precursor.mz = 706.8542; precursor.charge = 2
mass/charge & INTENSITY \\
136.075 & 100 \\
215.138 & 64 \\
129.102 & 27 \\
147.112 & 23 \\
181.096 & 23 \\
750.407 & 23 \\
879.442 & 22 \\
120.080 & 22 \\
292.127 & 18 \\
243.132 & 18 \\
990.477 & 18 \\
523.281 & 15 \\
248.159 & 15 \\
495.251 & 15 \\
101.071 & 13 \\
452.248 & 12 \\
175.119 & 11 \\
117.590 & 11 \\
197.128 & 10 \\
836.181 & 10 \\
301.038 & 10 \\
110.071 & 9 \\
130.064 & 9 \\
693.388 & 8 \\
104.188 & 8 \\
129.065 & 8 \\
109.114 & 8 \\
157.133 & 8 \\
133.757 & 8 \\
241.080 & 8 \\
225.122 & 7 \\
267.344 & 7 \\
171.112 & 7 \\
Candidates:
1) ELYQEGGLAGFTK - confident
Mods: none; Molecular formula: C64H97N15O21; Explained intensity: 76%; Protein match: Methyltransferase type 11 domain-containing protein (NITMOv2_3496, A0A0K2GG07); Organism: Nitrospira moscoviensis; Measured neutral mass: 1411.694 Da
Explained peaks: 136.075 [immonium Y]; 215.138 [a2]; 129.102 [y1-H2O]; 147.112 [y1]; 750.407 [y8]; 879.442 [y9]; 120.080 [immonium F]; 292.127 [int(YQ)]; 243.132 [b2]; 990.477 [y10-NH3]; 523.281 [y5]; 248.159 [y2]; 495.251 [y10-H2O++]; 101.071 [immonium Q]; 452.248 [y4]; 693.388 [y7]; 129.065 [int(AG)]; 225.122 [b2-H2O]; 171.112 [int(GL)]

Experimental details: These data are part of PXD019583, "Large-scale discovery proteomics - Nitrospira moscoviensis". The sample material stems from Nitrospira moscoviensis. Sample conditions: run type: fraction series; strain: M-1; genome: NZ_CP011801.1; material: cells; medium: NOB mineral salts medium with nitrite; setting: membrane bioreactor, steady state; extract: soluble protein fraction, high pH reversed-phase fractionated; fraction: high pH fraction 3. Enzyme used for proteolysis: trypsin. Data were collected on Q Exactive.